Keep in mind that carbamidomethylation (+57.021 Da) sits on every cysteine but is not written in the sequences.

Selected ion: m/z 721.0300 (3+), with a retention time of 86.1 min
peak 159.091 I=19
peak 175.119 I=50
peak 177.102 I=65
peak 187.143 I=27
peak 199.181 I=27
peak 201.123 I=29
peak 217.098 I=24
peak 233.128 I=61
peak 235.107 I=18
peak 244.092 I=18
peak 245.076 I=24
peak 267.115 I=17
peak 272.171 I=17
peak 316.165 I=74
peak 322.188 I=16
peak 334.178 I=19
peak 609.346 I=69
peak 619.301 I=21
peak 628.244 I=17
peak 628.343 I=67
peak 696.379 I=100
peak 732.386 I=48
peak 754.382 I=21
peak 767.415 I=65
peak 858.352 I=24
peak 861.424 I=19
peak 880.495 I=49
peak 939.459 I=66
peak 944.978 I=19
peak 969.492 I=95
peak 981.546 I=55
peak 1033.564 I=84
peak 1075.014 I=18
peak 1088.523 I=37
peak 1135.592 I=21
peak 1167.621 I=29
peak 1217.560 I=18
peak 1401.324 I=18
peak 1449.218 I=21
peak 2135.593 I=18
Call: FSVVSTQDEWTLASPHSLR via the M+1 peak
Match confidence: very likely, 90%
Not ruled out: none in contention
Elemental formula: C96H146N26O31
Monoisotopic mass: 2159.0647 Da
Protein's organism: Homo sapiens
Peak identities: 159.091 (imm. W), 175.119 (y1), 217.098 (b2-H2O), 235.107 (b2), 316.165 (b3-H2O), 334.178 (b3), 609.346 (y5), 696.379 (y6), 767.415 (y7), 880.495 (y8), 981.546 (y9), 1167.621 (y10)

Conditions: Taxonomy: Homo sapiens. Experimental condition: material: cultured cells; fraction: HILIC fraction 13. Digestion enzyme: trypsin. Peptides were fragmented with HCD.